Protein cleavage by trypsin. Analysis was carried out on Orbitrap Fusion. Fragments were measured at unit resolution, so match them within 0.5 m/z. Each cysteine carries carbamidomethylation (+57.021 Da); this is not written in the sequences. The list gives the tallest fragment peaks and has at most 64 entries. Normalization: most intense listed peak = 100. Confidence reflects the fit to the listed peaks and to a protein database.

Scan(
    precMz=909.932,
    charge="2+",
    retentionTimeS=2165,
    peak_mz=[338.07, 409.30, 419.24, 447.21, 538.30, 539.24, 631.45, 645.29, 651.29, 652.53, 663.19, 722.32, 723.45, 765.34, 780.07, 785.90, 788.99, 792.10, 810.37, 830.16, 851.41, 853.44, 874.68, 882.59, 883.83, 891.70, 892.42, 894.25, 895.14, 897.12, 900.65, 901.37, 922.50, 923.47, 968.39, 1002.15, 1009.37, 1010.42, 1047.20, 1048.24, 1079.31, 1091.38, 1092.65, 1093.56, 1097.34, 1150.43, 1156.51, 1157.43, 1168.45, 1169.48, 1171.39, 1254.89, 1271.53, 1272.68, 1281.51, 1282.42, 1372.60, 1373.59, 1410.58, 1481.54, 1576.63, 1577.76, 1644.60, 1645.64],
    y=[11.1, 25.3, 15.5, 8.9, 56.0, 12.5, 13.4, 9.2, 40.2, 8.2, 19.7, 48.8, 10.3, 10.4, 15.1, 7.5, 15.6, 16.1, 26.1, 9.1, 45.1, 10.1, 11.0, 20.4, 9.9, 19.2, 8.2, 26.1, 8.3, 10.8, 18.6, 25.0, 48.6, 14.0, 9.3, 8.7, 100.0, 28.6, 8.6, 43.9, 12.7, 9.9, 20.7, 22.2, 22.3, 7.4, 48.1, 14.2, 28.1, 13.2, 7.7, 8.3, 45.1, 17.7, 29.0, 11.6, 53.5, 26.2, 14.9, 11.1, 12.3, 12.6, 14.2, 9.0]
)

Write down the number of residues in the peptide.
16 residues.

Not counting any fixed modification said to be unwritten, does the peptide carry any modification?
The answer is no.

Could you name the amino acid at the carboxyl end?
Arginine, i.e. R.

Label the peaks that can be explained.
338.07 y2
409.30 y3
419.24 a4
447.21 b4
538.30 y4
539.24 y4 iso1
645.29 b6-H2O
651.29 y5
663.19 b6
722.32 y6
723.45 y6 iso1
788.99 y14^2
810.37 b7
851.41 y7
853.44 y15^2
922.50 y8
923.47 y8 iso1
968.39 b9
1009.37 y9
1010.42 y9 iso1
1097.34 b10
1150.43 b11-H2O
1156.51 y10
1157.43 y10 iso1
1168.45 b11
1169.48 b11 iso1
1271.53 y11
1272.68 y11 iso1
1281.51 b12
1282.42 b12 iso1
1372.60 y12
1373.59 y12 iso1
1410.58 b13
1481.54 b14
1576.63 y14
1577.76 y14 iso1
1644.60 b15
1645.64 b15 iso1

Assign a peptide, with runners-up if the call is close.
IEGFTDFSAEALEAYR - near certain

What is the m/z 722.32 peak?
m/z: 722.32 | Ion: y6 | Description: the last 6 residues (ALEAYR), charge 1+